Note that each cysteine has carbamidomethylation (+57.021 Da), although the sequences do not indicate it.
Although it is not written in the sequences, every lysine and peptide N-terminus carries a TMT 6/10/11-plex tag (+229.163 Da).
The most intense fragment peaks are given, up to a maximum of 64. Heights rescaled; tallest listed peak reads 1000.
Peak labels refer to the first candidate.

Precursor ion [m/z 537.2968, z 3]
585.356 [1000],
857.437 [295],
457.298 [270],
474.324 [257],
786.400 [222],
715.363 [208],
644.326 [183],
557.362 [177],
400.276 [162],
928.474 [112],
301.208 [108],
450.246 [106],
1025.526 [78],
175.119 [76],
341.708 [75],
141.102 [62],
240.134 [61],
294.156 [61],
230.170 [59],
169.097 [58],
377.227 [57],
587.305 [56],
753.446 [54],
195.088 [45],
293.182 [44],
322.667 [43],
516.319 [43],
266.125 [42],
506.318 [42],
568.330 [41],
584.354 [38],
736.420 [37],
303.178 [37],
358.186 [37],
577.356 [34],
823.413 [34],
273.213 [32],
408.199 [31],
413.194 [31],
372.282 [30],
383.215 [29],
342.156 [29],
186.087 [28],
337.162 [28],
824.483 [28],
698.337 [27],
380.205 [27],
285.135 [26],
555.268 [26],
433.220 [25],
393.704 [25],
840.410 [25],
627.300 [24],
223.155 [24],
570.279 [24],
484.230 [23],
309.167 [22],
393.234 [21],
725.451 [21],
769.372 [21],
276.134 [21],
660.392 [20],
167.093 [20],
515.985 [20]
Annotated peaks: 175.12 (y1 +R) | 303.18 (y2 +Q) | 450.25 (y3 +F) | 587.31 (y4 +H) | 294.16 (y4++) | 644.33 (y5 +G) | 322.67 (y5++) | 715.36 (y6 +A) | 358.19 (y6++) | 786.40 (y7 +A) | 393.70 (y7++) | 857.44 (y8 +A) | 928.47 (y9 +A) | 1025.53 (y10 +P) | 301.21 (b1 +A) | 400.28 (b2 +V) | 457.30 (b3 +G) | 585.36 (b4 +Q) | 753.45 (b6 +PA) | 824.48 (b7 +A) | 433.22 (y3-NH3) | 570.28 (y4-NH3) | 627.30 (y5-NH3) | 698.34 (y6-NH3) | 769.37 (y7-NH3) | 840.41 (y8-NH3) | 568.33 (b4-NH3) | 736.42 (b6-NH3) | 273.21 (a1) | 372.28 (a2) | 557.36 (a4) | 725.45 (a6) | 141.10 (PA-CO internal) | 167.09 (GH-CO internal) | 169.10 (PA internal) | 186.09 (GQ internal) | 195.09 (GH internal) | 240.13 (PAA internal) | 266.13 (AGH internal) | 276.13 (FQ internal) | 285.14 (HF internal) | 337.16 (AAGH internal) | 342.16 (GHF internal) | 413.19 (HFQ internal) | 230.17 (whole tag)
Possible identities:
#1 AVGQPAAAAGHFQR, probability 99%
Mods: only the fixed ones; Chemical formula: C68[13C]4H113N22[15N]O19; Error: -0.1 ppm; Bonds covered: 13 of 13; From protein: 40-kDa huntingtin-associated protein (F8a1, M0RDU0); Precursor neutral mass: 1608.869 Da; Stretches of unproven order: none

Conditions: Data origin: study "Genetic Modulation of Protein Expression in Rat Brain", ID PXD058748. Sample organism: Rattus norvegicus. Recorded for this sample: material: whole brain. Proteins were digested with trypsin. The instrument in this experiment was Orbitrap Fusion; ions were fragmented by HCD.